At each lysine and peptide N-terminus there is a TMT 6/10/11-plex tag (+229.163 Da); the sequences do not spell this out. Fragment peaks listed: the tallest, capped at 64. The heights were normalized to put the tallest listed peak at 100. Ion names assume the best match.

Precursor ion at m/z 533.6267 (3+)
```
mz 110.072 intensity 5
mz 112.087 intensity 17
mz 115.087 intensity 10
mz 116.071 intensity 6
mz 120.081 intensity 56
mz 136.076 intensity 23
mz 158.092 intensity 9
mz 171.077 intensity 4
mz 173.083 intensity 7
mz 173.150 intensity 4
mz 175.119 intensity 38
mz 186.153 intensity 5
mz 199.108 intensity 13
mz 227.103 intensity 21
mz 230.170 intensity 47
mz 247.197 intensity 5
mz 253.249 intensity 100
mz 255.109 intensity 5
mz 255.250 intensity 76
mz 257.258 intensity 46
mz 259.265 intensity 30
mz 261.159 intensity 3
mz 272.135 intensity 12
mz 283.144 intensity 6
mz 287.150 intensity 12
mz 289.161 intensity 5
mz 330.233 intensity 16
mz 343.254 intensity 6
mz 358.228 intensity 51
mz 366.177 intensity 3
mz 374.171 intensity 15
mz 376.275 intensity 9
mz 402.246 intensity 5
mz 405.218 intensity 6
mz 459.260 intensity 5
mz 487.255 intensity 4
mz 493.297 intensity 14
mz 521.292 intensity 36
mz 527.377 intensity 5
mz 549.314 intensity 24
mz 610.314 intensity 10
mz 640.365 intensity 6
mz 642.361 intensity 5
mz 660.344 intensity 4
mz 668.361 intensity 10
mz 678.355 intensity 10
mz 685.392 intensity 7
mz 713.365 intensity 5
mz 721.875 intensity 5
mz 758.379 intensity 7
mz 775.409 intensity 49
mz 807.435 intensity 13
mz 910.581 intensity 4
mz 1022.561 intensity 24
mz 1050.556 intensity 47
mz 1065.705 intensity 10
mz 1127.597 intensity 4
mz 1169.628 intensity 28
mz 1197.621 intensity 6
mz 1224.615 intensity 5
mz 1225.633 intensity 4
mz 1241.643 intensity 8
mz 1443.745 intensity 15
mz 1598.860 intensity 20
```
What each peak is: [(175.119, "y1 +R"), (289.161, "y2 +N"), (402.246, "y3 +L"), (549.314, "y4 +F"), (678.355, "y5 +E"), (775.409, "y6 +P"), (1241.643, "y9 +YFR"), (358.228, "b1 +Q"), (521.292, "b2 +Y"), (668.361, "b3 +F"), (1050.556, "b6 +RPE"), (1197.621, "b7 +F"), (158.092, "y1-NH3"), (272.135, "y2-NH3"), (660.344, "y5-H2O"), (758.379, "y6-NH3"), (1224.615, "y9-NH3"), (807.435, "b4-NH3"), (330.233, "a1"), (493.297, "a2"), (640.365, "a3"), (1022.561, "a6"), (1169.628, "a7"), (1598.860, "precursor"), (199.108, "int PE-CO"), (227.103, "int PE"), (261.159, "int FL"), (374.171, "int PEF"), (487.255, "int PEFL"), (112.087, "immonium R-NH3"), (120.081, "immonium F"), (136.076, "immonium Y"), (230.170, "intact tag")]
Suggested sequence: QYFRPEFLNR (prob. 99%)
Precursor error: +0.9 ppm | Intensity explained: 60% | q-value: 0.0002 | Residues the ladder does not order: none

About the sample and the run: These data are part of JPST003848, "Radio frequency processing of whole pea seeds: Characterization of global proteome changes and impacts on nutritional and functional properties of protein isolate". organism=Lathyrus oleraceus subsp. oleraceus. Protein isolate from pea seeds, TMT labelling, fractionation into 8 fractions per plex, LC-MS/MS on Q Exactive. Sample conditions: material: seed protein isolate. Cleavage enzyme: trypsin. Acquired on Q Exactive.